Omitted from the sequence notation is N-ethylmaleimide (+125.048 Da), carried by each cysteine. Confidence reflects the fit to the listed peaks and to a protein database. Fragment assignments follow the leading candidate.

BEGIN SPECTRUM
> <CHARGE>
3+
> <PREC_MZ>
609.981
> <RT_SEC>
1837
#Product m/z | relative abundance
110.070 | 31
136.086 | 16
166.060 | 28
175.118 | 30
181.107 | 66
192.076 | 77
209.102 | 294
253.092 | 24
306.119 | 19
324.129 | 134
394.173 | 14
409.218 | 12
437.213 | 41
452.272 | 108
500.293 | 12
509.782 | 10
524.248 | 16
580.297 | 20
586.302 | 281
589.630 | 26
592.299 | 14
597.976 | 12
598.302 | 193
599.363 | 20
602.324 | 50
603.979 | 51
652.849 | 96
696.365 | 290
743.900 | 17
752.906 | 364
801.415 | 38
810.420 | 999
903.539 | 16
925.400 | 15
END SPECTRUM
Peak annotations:
| m/z | ion |
|---|---|
| 110.070 | imm H |
| 175.118 | y1 |
| 181.107 | a2 |
| 209.102 | b2 |
| 253.092 | int. HD |
| 306.119 | b3-H2O |
| 324.129 | b3 |
| 409.218 | a4 |
| 437.213 | b4 |
| 452.272 | y8²⁺ |
| 500.293 | y4-NH3 |
| 509.782 | y9²⁺ |
| 524.248 | b5 |
| 586.302 | y16³⁺ |
| 599.363 | y5-NH3 |
| 602.324 | y11²⁺ |
| 603.979 | prec-H2O³⁺ |
| 652.849 | y12²⁺ |
| 696.365 | y13²⁺ |
| 743.900 | y14-H2O²⁺ |
| 752.906 | y14²⁺ |
| 801.415 | y15-H2O²⁺ |
| 810.420 | y15²⁺ |
| 903.539 | y8 |
| 925.400 | b9 |
Interpretation: AHDLSTGQDTSVVSVRR
Reliability: almost certain, 99%
Monoisotopic mass: 1826.9235 Da
Matched intensity: 88%
Bond coverage: 9 of 16
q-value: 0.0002
Residues the ladder does not order: G7-Q8, T10-R16

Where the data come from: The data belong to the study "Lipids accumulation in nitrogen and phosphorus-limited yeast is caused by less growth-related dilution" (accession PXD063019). Organisms in this study: Yarrowia lipolytica and Rhodotorula toruloides. Conditions of this sample: strain: IFO0880; material: cells; method: label-free data-dependent acquisition, Orbitrap Fusion Lumos. Proteins were subjected to digestion with trypsin. Fragmentation: HCD.